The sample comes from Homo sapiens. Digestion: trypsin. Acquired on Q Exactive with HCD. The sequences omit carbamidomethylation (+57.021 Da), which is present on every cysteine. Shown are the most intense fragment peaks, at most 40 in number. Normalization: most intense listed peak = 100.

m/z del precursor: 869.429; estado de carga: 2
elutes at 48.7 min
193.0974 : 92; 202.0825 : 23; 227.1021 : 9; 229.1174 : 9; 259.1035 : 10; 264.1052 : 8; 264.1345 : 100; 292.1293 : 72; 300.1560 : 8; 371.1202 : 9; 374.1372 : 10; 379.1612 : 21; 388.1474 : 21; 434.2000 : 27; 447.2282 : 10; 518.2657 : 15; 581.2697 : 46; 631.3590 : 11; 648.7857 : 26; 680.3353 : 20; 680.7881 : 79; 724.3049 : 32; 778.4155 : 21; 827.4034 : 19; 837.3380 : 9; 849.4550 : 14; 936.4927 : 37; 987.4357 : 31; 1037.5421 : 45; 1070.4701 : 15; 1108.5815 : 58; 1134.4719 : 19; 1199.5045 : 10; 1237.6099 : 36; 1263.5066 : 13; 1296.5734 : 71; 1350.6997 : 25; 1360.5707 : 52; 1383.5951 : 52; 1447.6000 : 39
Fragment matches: 447.2282 [y4], 518.2657 [y5], 631.3590 [y6], 778.4155 [y7], 849.4550 [y8], 936.4927 [y9], 1037.5421 [y10], 1108.5815 [y11], 1237.6099 [y12], 1350.6997 [y13], 202.0825 [b2], 259.1035 [b3], 388.1474 [b4], 371.1202 [b4-NH3], 300.1560 [int. GEL]
Putative peptide: NSGELEATSAFLASGQR - 99%
Elemental formula: C72H116N22O28
Theoretical neutral mass: 1736.8329 Da
Share of listed intensity explained: 28%
Bonds covered: 12 of 16
Protein match: Telomeric repeat-binding factor 2-interacting protein 1 (TERF2IP, Q9NYB0)
Position in protein: 339-355
Species: Homo sapiens